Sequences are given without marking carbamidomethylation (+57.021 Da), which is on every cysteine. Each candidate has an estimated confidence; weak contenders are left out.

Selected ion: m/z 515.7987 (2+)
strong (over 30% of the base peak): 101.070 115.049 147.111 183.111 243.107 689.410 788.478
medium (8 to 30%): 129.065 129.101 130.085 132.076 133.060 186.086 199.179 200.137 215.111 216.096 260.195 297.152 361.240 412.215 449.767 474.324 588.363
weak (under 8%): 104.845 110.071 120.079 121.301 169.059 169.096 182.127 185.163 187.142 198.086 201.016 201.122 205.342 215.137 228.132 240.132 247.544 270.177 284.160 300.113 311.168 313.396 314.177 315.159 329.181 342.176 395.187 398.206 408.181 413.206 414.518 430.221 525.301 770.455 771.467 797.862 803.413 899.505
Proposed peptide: GGQVTNLTLK (secure)
Modifications: none
Intensity explained: 77%
Bonds covered: 8 of 9
Measured neutral mass: 1029.583 Da
Order taken from the database: none
Ion assignments:
101.070 imm(Q)
115.049 b2
129.101 y1-H2O
130.085 y1-NH3
147.111 y1
183.111 int VT-H2O
186.086 int GQ
187.142 int LT-CO
198.086 int TN-H2O
200.137 int QV-CO
201.122 int VT
215.111 a3
215.137 int LT
216.096 int TN
228.132 int QV
243.107 b3
260.195 y2
311.168 int QVT-H2O
314.177 a4
329.181 int QVT
342.176 b4
361.240 y3
449.767 y8-H2O++
474.324 y4
588.363 y5
689.410 y6
788.478 y7
899.505 y8-NH3

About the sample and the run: The digestion used trypsin. Mass spectrometer: Q Exactive. Fragment m/z values are singly charged equivalents where a charge could be assigned, and as recorded otherwise.